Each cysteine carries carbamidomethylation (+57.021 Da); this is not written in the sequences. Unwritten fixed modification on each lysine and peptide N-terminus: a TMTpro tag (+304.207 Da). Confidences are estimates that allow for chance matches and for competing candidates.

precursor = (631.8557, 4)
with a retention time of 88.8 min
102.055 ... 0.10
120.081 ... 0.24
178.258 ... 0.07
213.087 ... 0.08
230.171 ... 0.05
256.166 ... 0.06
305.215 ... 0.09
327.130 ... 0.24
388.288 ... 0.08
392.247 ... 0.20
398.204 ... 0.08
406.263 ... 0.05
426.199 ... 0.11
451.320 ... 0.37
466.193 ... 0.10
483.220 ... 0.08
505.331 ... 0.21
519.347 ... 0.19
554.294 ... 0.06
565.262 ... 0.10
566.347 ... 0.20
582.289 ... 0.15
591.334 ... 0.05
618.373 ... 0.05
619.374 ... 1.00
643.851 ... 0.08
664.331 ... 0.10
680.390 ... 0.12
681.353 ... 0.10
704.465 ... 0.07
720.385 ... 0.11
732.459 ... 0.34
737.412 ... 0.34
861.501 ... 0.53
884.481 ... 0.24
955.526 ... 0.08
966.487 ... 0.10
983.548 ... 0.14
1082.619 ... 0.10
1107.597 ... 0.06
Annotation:
imm(E): 102.055
imm(F): 120.081
int(PD): 213.087
int(VGV): 256.166
whole tag: 305.215
int(PDN): 327.130
b1: 392.247
int(PDNV): 426.199
y1: 451.320
int(PDNVG): 483.220
b2: 505.331
y2: 566.347
int(PDNVGV): 582.289
b3: 619.374
y3: 680.390
a4: 704.465
y4-NH3: 720.385
b4: 732.459
y4: 737.412
b5: 861.501
y5: 884.481
y6: 983.548
y7: 1082.619
Peptide matches:
#1 SLNLEPDNVGVVVFGNDK, probability 0.99
PTMs: only the fixed ones
Theoretical neutral mass: 2523.3830 Da
Bond coverage: 12 of 17
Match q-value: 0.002
Protein: ATP synthase F(1) complex subunit alpha, mitochondrial (Atp5f1a, Q03265)
Organism: Mus musculus
Specificity: one end was not made by the enzyme

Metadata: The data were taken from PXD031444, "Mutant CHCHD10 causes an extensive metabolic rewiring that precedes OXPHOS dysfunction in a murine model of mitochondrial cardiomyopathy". The sample originates from Mus musculus. Sample details: material: heart. Proteolytic enzyme: trypsin. The instrument was Orbitrap Fusion Lumos, and the fragmentation method was HCD.